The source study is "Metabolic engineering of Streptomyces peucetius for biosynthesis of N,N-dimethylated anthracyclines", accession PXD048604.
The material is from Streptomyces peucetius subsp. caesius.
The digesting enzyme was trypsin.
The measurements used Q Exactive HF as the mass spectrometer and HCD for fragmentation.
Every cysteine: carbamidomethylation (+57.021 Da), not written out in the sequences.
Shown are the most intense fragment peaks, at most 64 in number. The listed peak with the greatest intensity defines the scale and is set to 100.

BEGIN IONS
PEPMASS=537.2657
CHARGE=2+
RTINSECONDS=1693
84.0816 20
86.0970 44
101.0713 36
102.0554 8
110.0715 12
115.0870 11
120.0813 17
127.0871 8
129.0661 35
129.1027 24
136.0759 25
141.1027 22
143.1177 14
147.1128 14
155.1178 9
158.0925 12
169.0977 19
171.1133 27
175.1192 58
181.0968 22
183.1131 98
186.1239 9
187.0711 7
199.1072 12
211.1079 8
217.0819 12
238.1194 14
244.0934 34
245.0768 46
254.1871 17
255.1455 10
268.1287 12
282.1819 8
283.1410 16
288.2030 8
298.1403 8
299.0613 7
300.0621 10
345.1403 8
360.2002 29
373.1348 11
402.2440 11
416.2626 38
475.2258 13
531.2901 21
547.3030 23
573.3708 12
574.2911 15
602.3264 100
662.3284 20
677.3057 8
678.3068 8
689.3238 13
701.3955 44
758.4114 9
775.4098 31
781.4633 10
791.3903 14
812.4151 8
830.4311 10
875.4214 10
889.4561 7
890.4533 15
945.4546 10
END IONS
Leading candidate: GADEVADQLR, 0.99
Monoisotopic mass: 1072.5149 Da; Intensity explained: 37%; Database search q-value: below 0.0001; Protein's organism: Streptomyces peucetius; Observed mass: 1072.517 Da
Fragment matches: 86.0970 (immonium L/I); 101.0713 (a2); 102.0554 (immonium E); 129.0661 (b2); 158.0925 (y1-NH3); 175.1192 (y1); 244.0934 (b3); 288.2030 (y2); 345.1403 (a4); 373.1348 (b4); 416.2626 (y3); 531.2901 (y4); 602.3264 (y5); 701.3955 (y6); 830.4311 (y7)